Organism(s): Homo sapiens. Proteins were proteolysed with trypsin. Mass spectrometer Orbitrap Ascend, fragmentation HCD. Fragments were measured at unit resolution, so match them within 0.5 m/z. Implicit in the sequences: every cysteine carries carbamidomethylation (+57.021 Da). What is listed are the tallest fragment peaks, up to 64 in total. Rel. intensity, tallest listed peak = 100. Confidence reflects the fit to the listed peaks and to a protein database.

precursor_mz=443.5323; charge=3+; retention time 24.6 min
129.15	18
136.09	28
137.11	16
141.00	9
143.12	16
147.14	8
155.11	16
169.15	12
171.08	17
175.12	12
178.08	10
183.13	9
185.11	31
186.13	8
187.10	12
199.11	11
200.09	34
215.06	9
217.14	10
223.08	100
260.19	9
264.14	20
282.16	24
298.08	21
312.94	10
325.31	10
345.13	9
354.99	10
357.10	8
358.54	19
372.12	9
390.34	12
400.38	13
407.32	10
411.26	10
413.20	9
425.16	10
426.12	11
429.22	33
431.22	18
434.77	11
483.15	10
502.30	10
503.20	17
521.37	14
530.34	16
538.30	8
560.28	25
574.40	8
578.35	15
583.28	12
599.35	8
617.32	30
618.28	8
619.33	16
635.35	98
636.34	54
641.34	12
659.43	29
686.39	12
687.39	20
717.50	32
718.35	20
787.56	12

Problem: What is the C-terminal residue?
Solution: R (arginine).

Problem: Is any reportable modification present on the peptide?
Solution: Reportable modification: yes; a heavy SILAC label on R12.

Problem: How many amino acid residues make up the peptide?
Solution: Its length is 12 residues.

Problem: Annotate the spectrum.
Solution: 129.15 b2, 185.11 y1, 264.14 y2-H2O, 282.16 y2, 411.26 y3-H2O, 426.12 b4, 429.22 y3, 483.15 b5, 560.28 y4, 617.32 y5, 618.28 y5 isotope

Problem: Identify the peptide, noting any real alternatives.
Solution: GACHGQTGMFPR[Label:13C(6)15N(4)]
Conf.: 0.99

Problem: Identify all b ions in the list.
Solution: b2, b4 and b5.

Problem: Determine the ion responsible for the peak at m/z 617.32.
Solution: That peak, m/z 617.32, is y5: the last 5 residues (GMFPR), charge 1+.

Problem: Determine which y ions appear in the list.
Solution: y1, y2, y3, y4 and y5.